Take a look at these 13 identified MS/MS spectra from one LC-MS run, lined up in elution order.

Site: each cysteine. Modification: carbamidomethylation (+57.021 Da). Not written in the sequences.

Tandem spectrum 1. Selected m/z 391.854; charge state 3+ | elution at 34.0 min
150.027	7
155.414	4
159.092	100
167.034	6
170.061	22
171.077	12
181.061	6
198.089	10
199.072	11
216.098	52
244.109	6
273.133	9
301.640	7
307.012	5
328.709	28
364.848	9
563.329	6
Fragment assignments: 159.092 (W immonium); 198.089 (b2-H2O); 199.072 (b2-NH3); 216.098 (b2); 244.109 (int. WG); 273.133 (y4²⁺); 301.640 (y5²⁺)
Assignment: TNWGIGHNM[+15.9949]K (confidence 90%)
PTMs: oxidation on M9
Explained intensity: 65%

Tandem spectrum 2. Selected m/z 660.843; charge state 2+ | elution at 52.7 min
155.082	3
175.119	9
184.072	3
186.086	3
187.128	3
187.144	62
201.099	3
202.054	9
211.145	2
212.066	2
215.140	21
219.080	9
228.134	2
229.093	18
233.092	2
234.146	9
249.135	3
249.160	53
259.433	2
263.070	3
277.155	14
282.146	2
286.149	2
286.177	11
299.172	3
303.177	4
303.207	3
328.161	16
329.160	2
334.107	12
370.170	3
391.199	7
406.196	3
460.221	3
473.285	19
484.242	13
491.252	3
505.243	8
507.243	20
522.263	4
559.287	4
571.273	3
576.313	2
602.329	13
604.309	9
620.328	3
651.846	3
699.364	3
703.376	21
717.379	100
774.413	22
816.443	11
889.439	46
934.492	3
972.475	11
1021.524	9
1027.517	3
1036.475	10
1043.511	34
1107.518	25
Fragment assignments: 234.146 (y2); 249.160 (a2); 277.155 (b2); 328.161 (int. NNV); 391.199 (b3); 406.196 (y4); 484.242 (int. PLTGD); 505.243 (b4); 507.243 (y5); 571.273 (int. PLTGDS); 576.313 (a5); 604.309 (b5); 620.328 (y6); 651.846 (precursor-H2O²⁺); 699.364 (y7-H2O); 717.379 (y7); 816.443 (y8); 1027.517 (y10-NH3)
Assignment: YINNVPLTGDSK (confidence 99%)
PTMs: none
Explained intensity: 40%

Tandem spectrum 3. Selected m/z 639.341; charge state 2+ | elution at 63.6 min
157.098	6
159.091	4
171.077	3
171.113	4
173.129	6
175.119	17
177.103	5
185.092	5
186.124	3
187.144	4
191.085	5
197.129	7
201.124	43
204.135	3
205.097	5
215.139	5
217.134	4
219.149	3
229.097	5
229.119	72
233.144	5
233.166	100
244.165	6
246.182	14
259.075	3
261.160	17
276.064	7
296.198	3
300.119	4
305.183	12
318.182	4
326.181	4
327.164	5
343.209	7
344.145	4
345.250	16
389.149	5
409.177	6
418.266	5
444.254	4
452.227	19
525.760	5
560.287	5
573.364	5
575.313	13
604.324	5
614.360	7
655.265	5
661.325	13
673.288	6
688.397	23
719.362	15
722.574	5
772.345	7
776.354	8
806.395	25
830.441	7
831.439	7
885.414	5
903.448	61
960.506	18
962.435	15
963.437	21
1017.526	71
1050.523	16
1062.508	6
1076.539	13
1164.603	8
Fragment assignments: 233.166 (a2); 246.182 (y2); 261.160 (b2); 318.182 (b3); 344.145 (int. DEV); 345.250 (y3); 573.364 (y5); 688.397 (y6); 960.506 (y9); 1017.526 (y10); 1164.603 (y11)
Assignment: LFGGSQDEVVVK (confidence 99%)
PTMs: none
Explained intensity: 33%

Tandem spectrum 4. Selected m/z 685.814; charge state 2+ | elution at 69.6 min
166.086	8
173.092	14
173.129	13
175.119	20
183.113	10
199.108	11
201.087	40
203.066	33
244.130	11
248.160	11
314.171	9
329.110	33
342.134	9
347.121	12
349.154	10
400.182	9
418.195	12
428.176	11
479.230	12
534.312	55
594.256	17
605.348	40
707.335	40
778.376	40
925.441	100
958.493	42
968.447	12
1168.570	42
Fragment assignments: 173.092 (int. AT); 203.066 (b2); 244.130 (int. SGV); 248.160 (y2); 329.110 (b4-H2O); 347.121 (b4); 428.176 (b5-H2O); 479.230 (y4); 594.256 (y5); 707.335 (y6); 778.376 (y7); 925.441 (y8); 1168.570 (y11)
Assignment: SDSGVFALDCATK (confidence 99%)
PTMs: only the fixed ones
Explained intensity: 56%

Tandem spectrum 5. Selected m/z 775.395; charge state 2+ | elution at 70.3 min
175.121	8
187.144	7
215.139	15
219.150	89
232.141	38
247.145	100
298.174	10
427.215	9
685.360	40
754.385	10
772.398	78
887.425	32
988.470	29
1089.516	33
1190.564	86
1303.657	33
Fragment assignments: 175.121 (y1); 187.144 (int. IT-CO); 215.139 (int. IT); 219.150 (a2); 232.141 (y2); 247.145 (b2); 685.360 (y6); 754.385 (y7-H2O); 772.398 (y7); 887.425 (y8); 988.470 (y9); 1089.516 (y10); 1190.564 (y11); 1303.657 (y12)
Assignment: FVITTTDSPQLDGR (confidence 99%)
PTMs: none
Explained intensity: 97%

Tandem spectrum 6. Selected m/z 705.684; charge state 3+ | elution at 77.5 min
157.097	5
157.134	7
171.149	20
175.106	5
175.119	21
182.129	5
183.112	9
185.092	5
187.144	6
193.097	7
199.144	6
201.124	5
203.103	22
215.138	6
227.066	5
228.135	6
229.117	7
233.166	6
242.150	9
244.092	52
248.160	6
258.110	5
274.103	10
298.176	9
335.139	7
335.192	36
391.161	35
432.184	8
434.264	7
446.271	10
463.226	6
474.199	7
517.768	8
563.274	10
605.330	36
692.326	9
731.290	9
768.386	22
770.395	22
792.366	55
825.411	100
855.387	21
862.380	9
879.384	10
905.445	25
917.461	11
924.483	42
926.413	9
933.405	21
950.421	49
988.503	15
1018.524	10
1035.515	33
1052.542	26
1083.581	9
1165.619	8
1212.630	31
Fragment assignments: 157.097 (int. VG); 175.106 (a2); 185.092 (b2-H2O); 187.144 (int. TL-CO); 203.103 (b2); 215.138 (int. TL); 228.135 (int. LN); 242.150 (int. IQ); 248.160 (y2); 298.176 (b3-H2O); 335.192 (y3); 434.264 (y4); 517.768 (y10-H2O²⁺); 605.330 (y6); 768.386 (y7); 825.411 (y8); 879.384 (b8); 924.483 (y9); 933.405 (b9-NH3); 950.421 (b9); 1035.515 (y10-NH3); 1052.542 (y10); 1165.619 (y11)
Assignment: TTLNDGYNAIQVGYGNVSTK (confidence 99%)
PTMs: none
Explained intensity: 50%

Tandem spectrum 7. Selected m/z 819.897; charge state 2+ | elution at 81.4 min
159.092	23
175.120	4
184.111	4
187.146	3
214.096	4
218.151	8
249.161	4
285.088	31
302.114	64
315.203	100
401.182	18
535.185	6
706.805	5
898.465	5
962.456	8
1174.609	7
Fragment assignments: 159.092 (W immonium); 218.151 (y2); 302.114 (b2); 315.203 (y3); 401.182 (b3); 898.465 (y9-CH4SO); 962.456 (y9); 1174.609 (y11-CH4SO)
Assignment: WDVYLSM[+15.9949]DNAIPAK (confidence 90%)
PTMs: oxidation on M7
Explained intensity: 79%

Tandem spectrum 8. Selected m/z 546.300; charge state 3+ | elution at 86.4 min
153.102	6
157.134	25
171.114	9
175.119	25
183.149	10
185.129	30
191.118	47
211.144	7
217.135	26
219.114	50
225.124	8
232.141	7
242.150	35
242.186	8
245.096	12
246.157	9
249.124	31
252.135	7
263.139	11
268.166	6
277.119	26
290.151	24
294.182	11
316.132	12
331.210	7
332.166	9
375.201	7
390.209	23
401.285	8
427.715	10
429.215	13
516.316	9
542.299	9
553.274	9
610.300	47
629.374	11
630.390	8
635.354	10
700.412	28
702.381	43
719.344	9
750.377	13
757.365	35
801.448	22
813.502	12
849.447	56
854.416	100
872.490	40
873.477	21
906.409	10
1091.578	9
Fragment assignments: 175.119 (y1); 183.149 (a2); 211.144 (b2); 232.141 (y2); 294.182 (b3-CH4SO); 316.132 (int. PM[+15.9949]A); 332.166 (int. M[+15.9949]AL); 390.209 (y4); 427.715 (y8²⁺); 429.215 (b4); 542.299 (b5); 553.274 (y5); 610.300 (y6); 757.365 (y7); 854.416 (y8)
Assignment: LPM[+15.9949]ALLKPFGYSAGR (confidence 99%)
PTMs: oxidation on M3
Explained intensity: 32%

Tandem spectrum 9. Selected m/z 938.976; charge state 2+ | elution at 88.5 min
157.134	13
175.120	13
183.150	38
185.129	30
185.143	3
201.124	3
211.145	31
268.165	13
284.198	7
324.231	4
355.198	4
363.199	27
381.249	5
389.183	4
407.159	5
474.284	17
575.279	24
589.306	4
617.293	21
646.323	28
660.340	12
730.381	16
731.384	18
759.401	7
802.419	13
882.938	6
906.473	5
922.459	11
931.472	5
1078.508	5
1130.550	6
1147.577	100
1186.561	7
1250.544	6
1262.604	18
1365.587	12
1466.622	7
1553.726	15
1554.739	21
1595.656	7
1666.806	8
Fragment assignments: 157.134 (int. IA-CO); 175.120 (y1); 183.150 (a2); 185.129 (int. IA); 211.145 (b2); 268.165 (int. PIG); 324.231 (b3); 355.198 (int. PIGS); 363.199 (y3); 381.249 (b4); 389.183 (int. PQY); 407.159 (int. GSFD); 575.279 (y5); 617.293 (int. PIGSFD); 646.323 (y6); 730.381 (b7); 759.401 (y7); 922.459 (y8); 1130.550 (y10-NH3); 1147.577 (y10); 1262.604 (y11); 1553.726 (y14); 1554.739 (y14 isotope); 1666.806 (y15)
Assignment: IPIGSFDPQYIAPDSTR (confidence 99%)
PTMs: none
Explained intensity: 77%

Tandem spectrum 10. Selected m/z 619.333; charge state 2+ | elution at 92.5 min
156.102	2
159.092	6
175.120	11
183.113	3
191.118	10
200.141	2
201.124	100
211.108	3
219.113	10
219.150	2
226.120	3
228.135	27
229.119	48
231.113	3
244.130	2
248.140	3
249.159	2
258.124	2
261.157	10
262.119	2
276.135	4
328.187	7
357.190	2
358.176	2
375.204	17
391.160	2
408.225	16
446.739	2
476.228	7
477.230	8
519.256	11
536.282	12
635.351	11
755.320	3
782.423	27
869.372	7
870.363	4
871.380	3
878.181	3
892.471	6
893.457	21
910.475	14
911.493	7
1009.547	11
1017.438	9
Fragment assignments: 200.141 (int. VQ-CO); 201.124 (a2); 211.108 (b2-H2O); 228.135 (int. VQ); 229.119 (b2); 244.130 (y2-NH3); 248.140 (int. QF-CO); 261.157 (y2); 262.119 (int. FN); 276.135 (int. QF); 328.187 (b3); 375.204 (int. VQF); 408.225 (y3); 519.256 (y4-NH3); 536.282 (y4); 635.351 (y5); 782.423 (y6); 893.457 (y7-NH3); 910.475 (y7); 1009.547 (y8)
Assignment: DIVQFVQFNK (confidence 99%)
PTMs: none
Explained intensity: 75%

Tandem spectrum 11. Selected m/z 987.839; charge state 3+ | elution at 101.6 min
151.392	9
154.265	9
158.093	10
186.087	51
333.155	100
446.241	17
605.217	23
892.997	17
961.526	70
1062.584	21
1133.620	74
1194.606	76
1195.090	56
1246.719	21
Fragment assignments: 158.093 (a2); 186.087 (b2); 333.155 (b3); 446.241 (b4); 961.526 (y9); 1062.584 (y10); 1133.620 (y11); 1194.606 (y22²⁺); 1246.719 (y12)
Assignment: ANFIKPYNDDPFVGHLATPITSSSLTR (confidence 90%)
PTMs: none
Explained intensity: 79%

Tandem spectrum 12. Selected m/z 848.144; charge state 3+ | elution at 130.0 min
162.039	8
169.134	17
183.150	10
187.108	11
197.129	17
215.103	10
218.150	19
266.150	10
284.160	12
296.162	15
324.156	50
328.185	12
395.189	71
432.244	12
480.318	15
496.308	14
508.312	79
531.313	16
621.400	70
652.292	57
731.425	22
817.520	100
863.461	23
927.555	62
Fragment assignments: 169.134 (int. PV-CO); 183.150 (a2); 187.108 (int. VS); 197.129 (int. PV); 215.103 (int. VD); 218.150 (y2); 266.150 (int. PVS-H2O); 284.160 (int. PVS); 296.162 (int. PPT); 324.156 (int. PPE); 432.244 (y4); 480.318 (a5); 508.312 (b5); 531.313 (y5); 621.400 (b6); 731.425 (y7); 817.520 (b8); 863.461 (y17²⁺); 927.555 (y9)
Assignment: IPPTVIPVPPEAAADFPVSLVVDAK (confidence 90%)
PTMs: none
Explained intensity: 78%

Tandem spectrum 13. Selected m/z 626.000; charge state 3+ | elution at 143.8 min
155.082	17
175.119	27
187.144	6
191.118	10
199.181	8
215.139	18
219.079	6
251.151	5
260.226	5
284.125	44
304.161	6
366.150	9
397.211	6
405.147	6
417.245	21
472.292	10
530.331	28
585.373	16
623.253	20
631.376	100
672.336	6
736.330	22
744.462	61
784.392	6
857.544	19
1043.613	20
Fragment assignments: 155.082 (int. PG); 175.119 (y1); 187.144 (int. IT-CO); 191.118 (a2); 215.139 (int. IT); 219.079 (int. M[+15.9949]A); 284.125 (int. PGE); 304.161 (y2); 366.150 (b3); 397.211 (int. ADLP); 405.147 (int. M[+15.9949]AAD); 417.245 (y3); 530.331 (y4); 623.253 (b6); 631.376 (y5); 672.336 (b7-CH4SO); 736.330 (b7); 744.462 (y6); 857.544 (y7); 1043.613 (y9)
Assignment: AFM[+15.9949]AADLPGELITLLER (confidence 99%)
PTMs: oxidation on M3
Explained intensity: 90%

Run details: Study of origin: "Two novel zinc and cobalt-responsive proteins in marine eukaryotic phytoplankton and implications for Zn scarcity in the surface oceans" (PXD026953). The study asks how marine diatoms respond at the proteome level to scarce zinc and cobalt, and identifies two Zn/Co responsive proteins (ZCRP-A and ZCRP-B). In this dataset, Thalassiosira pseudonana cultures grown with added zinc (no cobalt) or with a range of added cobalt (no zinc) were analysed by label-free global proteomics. Log-phase biomass pooled from duplicate cultures; SDS/HEPES lysis, DTT/iodoacetamide, magnetic bead (SP3-like) cleanup, overnight trypsin digestion; reverse-phase LC-MS/MS on a Q Exactive, technical triplicate injections, spectral counting. Recorded for this sample: organism: Thalassiosira pseudonana; strain: CCMP1335; material: whole cells; treatment: cobalt added (no zinc); time: log phase; medium: EDTA-buffered trace metal seawater medium. Proteolysis: trypsin. Instrument = Q Exactive.